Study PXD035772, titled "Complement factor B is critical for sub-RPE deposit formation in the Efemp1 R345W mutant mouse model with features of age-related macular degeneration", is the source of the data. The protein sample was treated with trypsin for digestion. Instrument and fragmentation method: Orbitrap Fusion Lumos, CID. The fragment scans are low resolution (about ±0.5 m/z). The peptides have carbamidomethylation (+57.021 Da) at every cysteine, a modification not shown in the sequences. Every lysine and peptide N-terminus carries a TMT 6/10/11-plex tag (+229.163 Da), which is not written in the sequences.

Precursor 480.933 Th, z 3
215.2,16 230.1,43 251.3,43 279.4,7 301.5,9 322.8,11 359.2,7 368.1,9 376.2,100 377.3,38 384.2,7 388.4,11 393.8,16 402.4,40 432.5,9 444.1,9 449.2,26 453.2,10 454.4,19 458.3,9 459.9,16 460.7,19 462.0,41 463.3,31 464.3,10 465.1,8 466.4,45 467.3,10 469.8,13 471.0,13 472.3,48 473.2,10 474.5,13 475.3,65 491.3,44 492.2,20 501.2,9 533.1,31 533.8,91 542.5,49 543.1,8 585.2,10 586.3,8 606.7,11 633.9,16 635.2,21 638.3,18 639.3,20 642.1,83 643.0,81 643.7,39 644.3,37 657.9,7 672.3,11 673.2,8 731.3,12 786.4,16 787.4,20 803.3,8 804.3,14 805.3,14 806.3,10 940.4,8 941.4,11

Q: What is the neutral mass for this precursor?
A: 1439.777 Da, where the mass equals 3 times (m/z − 1.00728).

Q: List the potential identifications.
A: RDTSNFDK
Certainty: 0.95

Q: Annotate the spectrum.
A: 376.2 [y1] | 491.3 [y2] | 638.3 [y3] | 940.4 [y6] | 471.0 [y6(2+)] | 501.2 [b2] | 251.3 [b2(2+)] | 803.3 [b5] | 402.4 [b5(2+)] | 533.1 [b7(2+)] | 359.2 [y1-NH3] | 585.2 [b3-NH3] | 475.3 [prec-H2O(3+)]

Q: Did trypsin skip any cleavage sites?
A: 1 left uncut: after R1.